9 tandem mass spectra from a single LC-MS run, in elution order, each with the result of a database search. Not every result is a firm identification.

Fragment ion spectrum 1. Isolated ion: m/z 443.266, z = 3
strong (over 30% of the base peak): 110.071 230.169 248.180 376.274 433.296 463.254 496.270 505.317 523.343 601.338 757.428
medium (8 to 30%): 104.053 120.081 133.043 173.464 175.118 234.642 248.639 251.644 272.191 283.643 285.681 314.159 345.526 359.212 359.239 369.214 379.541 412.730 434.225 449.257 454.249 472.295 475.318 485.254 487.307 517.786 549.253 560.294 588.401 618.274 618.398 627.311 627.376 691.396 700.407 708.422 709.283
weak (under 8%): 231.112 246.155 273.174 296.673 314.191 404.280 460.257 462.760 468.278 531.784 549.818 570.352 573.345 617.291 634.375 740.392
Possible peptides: {"(+229.16)-EIEVGHGK(+229.16) picked at isotope +1": "99%"}
Formula: C53[13C]8H101N13[15N]2O17 | Theoretical neutral mass: 1325.7709 Da
Peak assignments:
110.071: immonium H
376.274: y1
230.169: cleaved tag
433.296: y2
601.338: b3
757.428: b5
285.681: y3++
359.212: b1
700.407: b4
627.376: y4
472.295: b2
570.352: y3
573.345: a3
314.191: y4++

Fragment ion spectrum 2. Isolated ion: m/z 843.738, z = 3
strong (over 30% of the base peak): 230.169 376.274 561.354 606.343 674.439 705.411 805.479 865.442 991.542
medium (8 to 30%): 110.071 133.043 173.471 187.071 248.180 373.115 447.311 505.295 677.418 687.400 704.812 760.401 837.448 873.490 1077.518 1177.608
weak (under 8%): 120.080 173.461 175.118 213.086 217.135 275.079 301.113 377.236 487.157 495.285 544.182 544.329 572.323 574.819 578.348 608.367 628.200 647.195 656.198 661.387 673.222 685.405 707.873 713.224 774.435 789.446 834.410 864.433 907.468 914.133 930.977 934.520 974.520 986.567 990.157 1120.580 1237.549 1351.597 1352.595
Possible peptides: {"(+229.16)-FQTVC(+57.02)PDC(+57.02)NGEGEMINAK(+229.16) picked at isotope +1": "99%"}
Formula: C100[13C]8H172N26[15N]2O35S3 | Theoretical neutral mass: 2527.1911 Da
Peak assignments:
865.442: b5
561.354: y3
705.411: b4
674.439: y4
376.274: y1
991.542: y7
606.343: b3
230.169: cleaved tag
805.479: y5
447.311: y2
1077.518: b7
837.448: a5
505.295: b2
373.115: internal C(+57.02)PD
1177.608: y9
677.418: a4
133.043: immonium C(cam)
187.071: internal GE
687.400: b4-H2O
544.329: y3-NH3
377.236: b1
934.520: y6
544.182: internal PDC(+57.02)NG
1352.595: b9 13C
1120.580: y8
1351.597: b9
120.080: immonium F
1237.549: b8
213.086: internal PD
578.348: a3
487.157: internal PDC(+57.02)N
673.222: internal PDC(+57.02)NGE
974.520: y7-NH3
301.113: internal NGE
275.079: internal C(+57.02)N

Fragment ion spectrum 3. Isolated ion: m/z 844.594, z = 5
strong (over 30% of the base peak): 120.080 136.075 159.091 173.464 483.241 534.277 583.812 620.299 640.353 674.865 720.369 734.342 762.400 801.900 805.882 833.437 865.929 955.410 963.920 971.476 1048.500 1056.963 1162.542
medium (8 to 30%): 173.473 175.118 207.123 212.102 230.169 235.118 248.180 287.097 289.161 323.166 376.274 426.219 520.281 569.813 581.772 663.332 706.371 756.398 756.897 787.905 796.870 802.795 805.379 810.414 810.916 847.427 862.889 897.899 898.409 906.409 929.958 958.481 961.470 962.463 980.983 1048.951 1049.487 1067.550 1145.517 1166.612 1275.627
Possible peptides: {"(+229.16)-AC(+57.02)TTVAPHVLC(+57.02)YQQTFWNSN(+0.98)GNYINSNLNHGHNR picked at isotope +1": "85%"}
Formula: C179[13C]4H270N55[15N]O56S2 | Theoretical neutral mass: 4216.9547 Da
Peak assignments:
720.369: b11++
833.437: b6
534.277: b8++
159.091: immonium W
120.080: immonium F
640.353: b10++
583.812: b9++
1162.542: y10
136.075: immonium Y
865.929: b13++
971.476: b15-H2O++
483.241: y4
805.882: y14++ 13C
762.400: b5
620.299: y5
734.342: y6
1048.500: y9
801.900: b12++
805.379: y14++
906.409: y16++
663.332: b4
1275.627: y11
929.958: b14++
1067.550: b8
862.889: y15++
847.427: y7
230.169: cleaved tag
1145.517: y10-NH3
898.409: y16-NH3++ 13C
1166.612: b9
581.772: y10++
289.161: y2
426.219: y3
235.118: internal PH
961.470: y8
175.118: y1
796.870: y14-NH3++
207.123: internal PH-CO
897.899: y16-NH3++
287.097: internal N(+0.98)GN

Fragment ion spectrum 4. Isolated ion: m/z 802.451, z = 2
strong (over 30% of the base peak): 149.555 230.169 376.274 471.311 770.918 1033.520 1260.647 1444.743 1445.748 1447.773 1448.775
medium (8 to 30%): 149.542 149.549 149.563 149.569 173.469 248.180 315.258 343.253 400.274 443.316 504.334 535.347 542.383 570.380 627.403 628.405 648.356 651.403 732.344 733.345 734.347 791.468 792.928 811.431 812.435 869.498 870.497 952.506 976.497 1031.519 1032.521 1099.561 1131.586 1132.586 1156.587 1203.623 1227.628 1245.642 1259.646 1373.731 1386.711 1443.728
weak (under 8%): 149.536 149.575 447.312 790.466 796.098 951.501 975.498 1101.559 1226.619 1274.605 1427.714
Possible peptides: {"(+229.16)-LGAVGYC(+57.02)FGAK(+229.16) picked at isotope +3": "99%"}
Formula: C68[13C]8H119N15[15N]2O18S | Theoretical neutral mass: 1599.8849 Da
Peak assignments:
230.169: cleaved tag
471.311: b3
1033.520: y7 13C2
376.274: y1
1032.521: y7 13C
343.253: b1
570.380: b4
504.334: y3
400.274: b2
812.435: y5 13C
315.258: a1
1031.519: y7
628.405: b5 13C
791.468: b6 13C
651.403: y4
443.316: a3
627.403: b5
542.383: a4
811.431: y5
447.312: y2
790.466: b6

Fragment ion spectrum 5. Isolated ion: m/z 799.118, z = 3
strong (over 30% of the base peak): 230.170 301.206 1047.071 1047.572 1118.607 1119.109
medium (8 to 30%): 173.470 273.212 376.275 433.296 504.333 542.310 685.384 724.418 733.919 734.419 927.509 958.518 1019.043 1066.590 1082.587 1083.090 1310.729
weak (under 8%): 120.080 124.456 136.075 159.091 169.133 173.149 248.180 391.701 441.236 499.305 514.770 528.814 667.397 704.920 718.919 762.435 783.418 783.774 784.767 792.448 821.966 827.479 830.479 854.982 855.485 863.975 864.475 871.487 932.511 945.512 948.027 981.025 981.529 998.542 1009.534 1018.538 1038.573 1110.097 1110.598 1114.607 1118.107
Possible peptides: {"(+229.16)-APTWLERPVGVSFGYAGK(+229.16) picked at isotope +2": "99%"}
Formula: C107[13C]8H175N25[15N]2O28 | Theoretical neutral mass: 2392.3309 Da
Peak assignments:
1047.572: y17++ 13C
1047.071: y17++
301.206: b1
230.170: cleaved tag
273.212: a1
724.418: y5
433.296: y2
1310.729: y11
958.518: y7
504.333: y3
542.310: b7++
733.919: y12++
734.419: y12++ 13C
1066.590: b7-NH3
376.275: y1
685.384: b4
927.509: b6
871.487: y6
1114.607: y9
792.448: precursor-H2O+++
981.529: b16++ 13C
667.397: y4
855.485: y14++ 13C
948.027: y15++
998.542: y16++
854.982: y14++
945.512: b15++
864.475: b14++ 13C
499.305: b3
136.075: immonium Y
783.418: internal PTWLER
863.975: b14++
981.025: b16++
120.080: immonium F
159.091: immonium W
1009.534: b17++

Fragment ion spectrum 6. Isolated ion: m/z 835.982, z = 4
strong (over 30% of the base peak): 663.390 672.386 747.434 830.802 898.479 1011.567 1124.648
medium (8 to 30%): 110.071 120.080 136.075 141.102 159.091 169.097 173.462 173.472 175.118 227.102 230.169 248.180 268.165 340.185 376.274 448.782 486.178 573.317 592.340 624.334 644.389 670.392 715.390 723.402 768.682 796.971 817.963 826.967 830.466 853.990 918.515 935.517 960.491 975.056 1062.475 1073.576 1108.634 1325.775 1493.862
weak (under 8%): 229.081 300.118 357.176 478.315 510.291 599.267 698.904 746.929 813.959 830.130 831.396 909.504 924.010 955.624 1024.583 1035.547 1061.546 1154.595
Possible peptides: {"(+229.16)-TGQGVPEILPAVIENVPAPTGDVNK(+229.16)PLR picked at isotope +1": "99%"}
Formula: C144[13C]8H253N37[15N]2O44 | Theoretical neutral mass: 3338.8968 Da
Peak assignments:
747.434: y12++
672.386: b5
1124.648: b9
663.390: y10++
1011.567: b8
898.479: b7
230.169: cleaved tag
169.097: internal PA
1108.634: y19++
1493.862: y12
268.165: internal PAV
918.515: y15++
227.102: internal PE
853.990: y14++
175.118: y1
340.185: internal PEI
975.056: y16++
644.389: a5
1325.775: y10
573.317: b4
141.102: internal PA-CO
796.971: y13++
624.334: internal PAVIEN
357.176: internal IEN
698.904: y11++
955.624: y6
1024.583: y17++
478.315: y6++
909.504: y15-H2O++
510.291: internal PAVIE

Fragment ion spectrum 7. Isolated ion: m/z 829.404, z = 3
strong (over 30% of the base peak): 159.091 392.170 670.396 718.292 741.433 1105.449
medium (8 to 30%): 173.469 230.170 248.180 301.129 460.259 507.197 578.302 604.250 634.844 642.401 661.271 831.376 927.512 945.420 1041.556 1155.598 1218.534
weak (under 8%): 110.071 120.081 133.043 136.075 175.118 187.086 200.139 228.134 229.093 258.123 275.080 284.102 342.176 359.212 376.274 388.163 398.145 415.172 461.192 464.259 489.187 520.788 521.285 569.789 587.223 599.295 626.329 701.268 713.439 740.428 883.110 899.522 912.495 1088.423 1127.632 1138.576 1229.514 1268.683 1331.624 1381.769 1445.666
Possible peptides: {"(+229.16)-ETPIAWNNLLC(+57.02)NIGGPN(+0.98)GC(+57.02)R": "99%"}
Formula: C103[13C]4H169N30[15N]O33S2 | Theoretical neutral mass: 2485.2045 Da
Peak assignments:
741.433: b5
718.292: y7
670.396: b4
392.170: y3
1105.449: y10
159.091: immonium W
1218.534: y11
927.512: b6
460.259: b2
945.420: y9
831.376: y8
1155.598: b8
661.271: y6
1041.556: b7
604.250: y5
642.401: a4
507.197: y4
230.170: cleaved tag
301.129: internal WN
1268.683: b9
275.080: internal C(+57.02)N
229.093: internal NN
713.439: a5
175.118: y1
1088.423: y10-NH3
415.172: internal WNN
258.123: internal AW
200.139: internal NL-CO
388.163: internal LC(+57.02)N
359.212: b1
899.522: a6
342.176: internal NNL
228.134: internal NL
1138.576: b8-NH3
489.187: y4-H2O
701.268: y7-NH3
1331.624: y12
133.043: immonium C(cam)
587.223: y5-NH3
1381.769: b10
1445.666: y13

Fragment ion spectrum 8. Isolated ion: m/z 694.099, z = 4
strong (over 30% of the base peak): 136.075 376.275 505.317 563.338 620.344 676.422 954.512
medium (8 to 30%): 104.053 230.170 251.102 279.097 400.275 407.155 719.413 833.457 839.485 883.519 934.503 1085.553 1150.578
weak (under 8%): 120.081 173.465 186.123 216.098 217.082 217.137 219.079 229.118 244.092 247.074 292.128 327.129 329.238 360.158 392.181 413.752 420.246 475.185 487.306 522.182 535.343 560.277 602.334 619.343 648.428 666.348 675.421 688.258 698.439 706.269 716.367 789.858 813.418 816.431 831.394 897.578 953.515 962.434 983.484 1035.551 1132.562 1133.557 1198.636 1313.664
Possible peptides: {"(+229.16)-VAYLYDM(+15.99)IDYQDTTNVDEK(+229.16) picked at isotope +3": "90%"}
Formula: C117[13C]8H190N24[15N]2O42S | Theoretical neutral mass: 2769.3461 Da
Peak assignments:
620.344: y3
954.512: b6
676.422: b4
136.075: immonium Y
563.338: b3
505.317: y2
376.275: y1
279.097: internal YD
719.413: y4
833.457: y5
104.053: immonium M
400.275: b2
934.503: y6
839.485: b5
251.102: internal YD-CO
1150.578: y8
230.170: cleaved tag
407.155: internal DYQ
1035.551: y7
487.306: y2-H2O
244.092: internal QD
329.238: b1
392.181: internal LYD
292.128: internal YQ
602.334: y3-H2O
522.182: internal DYQD
648.428: a4
816.431: y5-NH3
535.343: a3
216.098: internal TN
1133.557: y8-NH3
1132.562: y8-H2O
217.082: internal DT
229.118: internal ID

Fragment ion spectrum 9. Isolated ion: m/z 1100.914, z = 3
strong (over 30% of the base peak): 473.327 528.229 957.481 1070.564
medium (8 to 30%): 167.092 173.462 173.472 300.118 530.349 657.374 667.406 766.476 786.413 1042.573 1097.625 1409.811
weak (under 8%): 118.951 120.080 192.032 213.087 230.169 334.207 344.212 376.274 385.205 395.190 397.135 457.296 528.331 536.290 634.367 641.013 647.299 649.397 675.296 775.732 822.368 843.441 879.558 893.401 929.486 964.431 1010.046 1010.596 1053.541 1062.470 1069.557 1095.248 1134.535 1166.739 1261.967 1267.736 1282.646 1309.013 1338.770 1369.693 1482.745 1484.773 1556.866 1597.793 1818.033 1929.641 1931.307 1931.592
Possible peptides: {"(+229.16)-NIAEEGNIPDSLDFFAAGLSMIVH(+57.02)PK(+229.16)": "75%"}
Peak assignments:
1070.564: b8
957.481: b7
528.229: internal PDSLD
473.327: y2
667.406: y3
766.476: y4
1097.625: y7
786.413: b5
1042.573: a8
1409.811: y11
300.118: internal PDS
657.374: b4
1267.736: y9
1338.770: y10
230.169: cleaved tag
879.558: y5
675.296: internal PDSLDF
1282.646: b10
376.274: y1
1010.596: y6
843.441: b6
528.331: b3
1597.793: b13
334.207: y3++
649.397: y3-H2O
1053.541: b8-NH3
213.087: internal PD
120.080: immonium F
457.296: b2
1010.046: y16++
1482.745: b12
634.367: y9++
929.486: a7
344.212: b1
1556.866: y12

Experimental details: The material is from Thermochaetoides thermophila. Enzyme: trypsin. The fragmentation method was HCD, and the measurements were made on Q Exactive Plus.